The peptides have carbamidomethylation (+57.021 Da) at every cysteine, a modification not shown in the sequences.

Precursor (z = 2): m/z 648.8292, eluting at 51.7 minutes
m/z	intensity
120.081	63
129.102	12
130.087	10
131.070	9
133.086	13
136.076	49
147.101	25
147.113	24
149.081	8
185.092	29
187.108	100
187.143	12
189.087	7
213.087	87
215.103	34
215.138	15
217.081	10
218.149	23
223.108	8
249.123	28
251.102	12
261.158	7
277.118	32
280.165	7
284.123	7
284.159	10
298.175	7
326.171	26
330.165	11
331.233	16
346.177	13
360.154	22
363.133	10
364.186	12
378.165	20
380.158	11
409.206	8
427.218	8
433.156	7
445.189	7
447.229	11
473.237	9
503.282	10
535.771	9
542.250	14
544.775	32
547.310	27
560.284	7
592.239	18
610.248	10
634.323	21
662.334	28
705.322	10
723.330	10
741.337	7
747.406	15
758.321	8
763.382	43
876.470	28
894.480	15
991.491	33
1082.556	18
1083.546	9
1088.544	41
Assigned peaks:
y1 +K: 147.113
y4 +NLE: 503.282
y5 +M: 634.323
y6 +I: 747.406
y7 +F: 894.480
y9 +ST: 1082.556
b2 +DV: 215.103
y1-H2O: 129.102
y1-NH3: 130.087
y7-H2O: 876.470
b3-H2O: 284.123
a2: 187.108
Imm-F: 120.081
Best match: DVSTFIMNLEK
Conf.: 0.99
Monoisotopic mass: 1295.6431 Da; Mass error: +0.5 ppm; Intensity explained: 29%; Neutral mass: 1295.644 Da; Residues whose order the peaks leave open: D1-V2, S3-T4, N8-E10
Further peaks fit a co-eluting peptide: FETLSYLPDLTDSELAK (3+), giving y2 218.149, b2 277.118, y3 331.233, b3 378.165, y5 547.310, y6 662.334, y7 763.382, y9 991.491, y10 1088.544

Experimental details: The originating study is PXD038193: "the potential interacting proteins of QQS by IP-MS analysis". Derived from Arabidopsis thaliana. The sample: material: anthers; time: flower stage 12-15; genotype: QQS overexpression (35S:QQS-GFP); extract: anti-GFP immunoprecipitation. Peptides were produced with trypsin as the protease. The spectra come from LTQ, and fragmentation was by HCD.